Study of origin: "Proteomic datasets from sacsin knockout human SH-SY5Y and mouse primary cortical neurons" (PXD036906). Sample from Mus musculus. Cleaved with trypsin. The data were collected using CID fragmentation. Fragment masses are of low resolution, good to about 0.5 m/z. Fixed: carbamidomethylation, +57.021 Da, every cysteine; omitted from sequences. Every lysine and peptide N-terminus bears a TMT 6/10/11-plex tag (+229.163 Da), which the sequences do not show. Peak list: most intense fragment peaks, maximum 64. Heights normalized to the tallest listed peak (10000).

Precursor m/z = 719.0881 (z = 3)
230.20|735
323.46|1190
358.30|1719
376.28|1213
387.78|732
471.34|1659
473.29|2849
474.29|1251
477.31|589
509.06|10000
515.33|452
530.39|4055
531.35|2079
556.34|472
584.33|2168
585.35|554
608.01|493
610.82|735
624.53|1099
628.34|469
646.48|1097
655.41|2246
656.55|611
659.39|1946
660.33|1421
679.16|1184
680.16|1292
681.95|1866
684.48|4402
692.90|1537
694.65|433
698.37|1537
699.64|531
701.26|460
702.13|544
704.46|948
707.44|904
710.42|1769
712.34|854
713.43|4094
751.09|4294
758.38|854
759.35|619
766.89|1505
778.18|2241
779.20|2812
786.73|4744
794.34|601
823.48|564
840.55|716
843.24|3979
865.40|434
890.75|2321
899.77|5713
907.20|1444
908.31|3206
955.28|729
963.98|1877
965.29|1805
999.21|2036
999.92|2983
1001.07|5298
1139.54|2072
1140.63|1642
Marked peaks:
y1 +K: 376.28
y3++ +LR: 323.46
y4++ +E: 387.78
y6++ +LE: 509.06
y11++: 751.09
y12++ +A: 786.73
y13++ +L: 843.24
y14++ +L: 899.77
b2 +QL: 471.34
b3 +L: 584.33
b4 +A: 655.41
b5 +G: 712.34
b9: 1139.54
y2-NH3: 515.33
y3-NH3: 628.34
y8-H2O++: 608.01
a3: 556.34
b1 or y1-H2O: 358.30
b14++ or y14-H2O++: 890.75
parent-H2O+++: 713.43
b3 M+1: 585.35
b4 M+1: 656.55
b9 M+1: 1140.63
Best match: QLLAGPNTDLEELRK (confidence 99%)
Mods: only the fixed ones
Molecular formula: C89[13C]8H165N23[15N]2O29
Monoisotopic mass: 2154.2414 Da
Mass error: +0.5 ppm
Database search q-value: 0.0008
From protein: TBC1 domain family member 22A (Tbc1d22a, Q8R5A6)
Protein positions: 202-216
Organism: Mus musculus
Stretches of unproven order: P6-D9, L10-E11, L13-R14